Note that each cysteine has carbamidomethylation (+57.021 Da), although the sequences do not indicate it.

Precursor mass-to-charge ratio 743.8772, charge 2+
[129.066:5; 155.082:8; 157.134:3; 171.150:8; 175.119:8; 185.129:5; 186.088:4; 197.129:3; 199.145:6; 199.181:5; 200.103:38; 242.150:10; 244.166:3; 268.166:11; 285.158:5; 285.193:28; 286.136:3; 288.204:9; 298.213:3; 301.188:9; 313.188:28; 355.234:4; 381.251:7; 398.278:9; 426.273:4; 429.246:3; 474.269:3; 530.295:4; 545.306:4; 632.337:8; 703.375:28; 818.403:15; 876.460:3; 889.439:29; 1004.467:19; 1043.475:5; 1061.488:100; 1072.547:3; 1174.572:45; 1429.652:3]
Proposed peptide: AGALLGDADASAGELR [0.99]
Modified residues: none
Backbone bonds with an ion: 13 of 15
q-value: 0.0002
Precursor neutral mass: 1485.740 Da
Marked peaks:
[129.066:5 b2; 155.082:8 ?; 157.134:3 int. AL-28; 171.150:8 ?; 175.119:8 y1; 185.129:5 int. AL; 186.088:4 ?; 197.129:3 ?; 199.145:6 ?; 199.181:5 ?; 200.103:38 b3; 242.150:10 int. GAL; 244.166:3 ?; 268.166:11 ?; 285.158:5 ?; 285.193:28 a4; 286.136:3 ?; 288.204:9 y2; 298.213:3 int. ALL; 301.188:9 ?; 313.188:28 b4; 355.234:4 int. GALL; 381.251:7 ?; 398.278:9 a5; 426.273:4 b5; 429.246:3 ?; 474.269:3 y4; 530.295:4 ?; 545.306:4 y5; 632.337:8 y6; 703.375:28 y7; 818.403:15 y8; 876.460:3 ?; 889.439:29 y9; 1004.467:19 y10; 1043.475:5 y11-18; 1061.488:100 y11; 1072.547:3 ?; 1174.572:45 y12; 1429.652:3 ?]

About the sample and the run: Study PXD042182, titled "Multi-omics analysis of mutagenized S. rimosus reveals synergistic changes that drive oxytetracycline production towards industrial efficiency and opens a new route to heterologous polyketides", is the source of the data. The material is from Streptomyces rimosus subsp. rimosus. Digestion enzyme: trypsin. Acquisition instrument: Q Exactive HF. Multiply charged fragments may be listed at their singly charged m/z, since the data were charge-deconvoluted.